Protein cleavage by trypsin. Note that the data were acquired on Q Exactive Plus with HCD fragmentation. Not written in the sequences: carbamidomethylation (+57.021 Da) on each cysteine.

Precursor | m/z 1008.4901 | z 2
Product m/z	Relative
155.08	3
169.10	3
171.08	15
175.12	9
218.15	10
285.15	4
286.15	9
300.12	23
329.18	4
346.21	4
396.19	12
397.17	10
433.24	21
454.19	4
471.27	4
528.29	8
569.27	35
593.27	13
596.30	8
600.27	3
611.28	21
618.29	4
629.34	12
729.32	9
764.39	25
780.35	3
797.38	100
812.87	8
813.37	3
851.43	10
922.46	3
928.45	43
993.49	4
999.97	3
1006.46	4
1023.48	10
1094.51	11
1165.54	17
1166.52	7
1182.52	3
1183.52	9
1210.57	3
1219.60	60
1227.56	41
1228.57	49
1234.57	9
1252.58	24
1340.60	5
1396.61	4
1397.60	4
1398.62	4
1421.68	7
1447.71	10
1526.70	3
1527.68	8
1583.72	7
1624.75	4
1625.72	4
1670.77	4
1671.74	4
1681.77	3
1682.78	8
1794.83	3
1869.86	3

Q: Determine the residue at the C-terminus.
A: Lysine [K].

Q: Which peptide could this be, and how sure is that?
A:
* REPADLDPEAASPAYSQAK	confident

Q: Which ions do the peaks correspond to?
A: 797.38 [b7]; 1219.60 [y12]; 569.27 [b5]; 764.39 [y7]; 1252.58 [b12]; 433.24 [y4]; 1165.54 [b11]; 1094.51 [b10]; 1447.71 [y14]; 1023.48 [b9]; 218.15 [y2]; 851.43 [y8]; 286.15 [b2]; 1234.57 [b12-H2O]; 596.30 [y5]; 1583.72 [b15]; 346.21 [y3]; 993.49 [y10]; 329.18 [y3-NH3]; 1670.77 [b16]; 618.29 [PAYSQA internal]; 999.97 [precursor-NH3²⁺]; 922.46 [y9]; 1869.86 [b18]; 780.35 [b7-NH3]; 169.10 [PA internal]

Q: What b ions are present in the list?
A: b2, b5, b7, b9, b10, b11, b12, b15, b16 and b18.

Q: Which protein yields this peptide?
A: Isoform 6 of Unconventional myosin-XVIIIa (Myo18a, Q9JMH9-6), residues 329 to 347.

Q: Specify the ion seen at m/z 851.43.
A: m/z 851.43 is labelled y8, which refers to the last 8 residues (SPAYSQAK), charge 1+.